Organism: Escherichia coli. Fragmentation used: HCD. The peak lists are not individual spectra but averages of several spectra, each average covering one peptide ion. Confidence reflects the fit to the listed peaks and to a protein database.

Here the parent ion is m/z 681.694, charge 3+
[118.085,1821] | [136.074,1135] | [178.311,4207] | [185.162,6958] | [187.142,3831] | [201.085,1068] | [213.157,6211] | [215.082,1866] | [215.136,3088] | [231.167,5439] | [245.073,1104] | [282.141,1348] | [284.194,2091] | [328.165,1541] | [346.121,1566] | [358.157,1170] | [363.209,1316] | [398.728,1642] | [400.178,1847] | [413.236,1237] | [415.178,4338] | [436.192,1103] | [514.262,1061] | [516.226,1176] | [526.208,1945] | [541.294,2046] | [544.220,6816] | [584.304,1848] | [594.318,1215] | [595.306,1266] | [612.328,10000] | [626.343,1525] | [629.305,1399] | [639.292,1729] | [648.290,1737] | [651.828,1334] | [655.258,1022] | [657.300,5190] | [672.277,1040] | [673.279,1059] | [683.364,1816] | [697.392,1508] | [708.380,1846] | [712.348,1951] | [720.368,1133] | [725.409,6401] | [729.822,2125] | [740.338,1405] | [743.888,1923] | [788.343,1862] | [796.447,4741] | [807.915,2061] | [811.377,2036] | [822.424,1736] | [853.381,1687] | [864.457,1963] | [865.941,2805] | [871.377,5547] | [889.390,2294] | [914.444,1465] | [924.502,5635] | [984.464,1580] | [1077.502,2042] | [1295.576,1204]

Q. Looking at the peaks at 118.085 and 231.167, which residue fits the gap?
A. A residue mass of 113.084, that of leucine or isoleucine (L/I), matches the observed gap of 113.082.

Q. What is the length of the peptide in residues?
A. The peptide is 19 residues long.

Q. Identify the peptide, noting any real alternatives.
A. VLAEQALAQPTTDELMTLV
How sure: 0.99

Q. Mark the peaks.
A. y1 at 118.085, a2 at 185.162, b2 at 213.157, y2 at 231.167, b3 at 284.194, int. TDE at 346.121, int. DEL at 358.157, int. AEQA at 400.178, b4 at 413.236, int. PTTD at 415.178, b5 at 541.294, int. PTTDE at 544.220, b6-H2O at 594.318, b6-NH3 at 595.306, b6 at 612.328, int. PTTDEL at 657.300, b7-NH3 at 708.380, b7 at 725.409, b8 at 796.447, b9 at 924.502

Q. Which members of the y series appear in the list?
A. y1 and y2.

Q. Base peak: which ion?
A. For m/z 612.328, the assignment is b6: the first 6 residues (VLAEQA), charge 1+.

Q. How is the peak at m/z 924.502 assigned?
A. m/z 924.502 is identified as b9, representing the first 9 residues (VLAEQALAQ), charge 1+.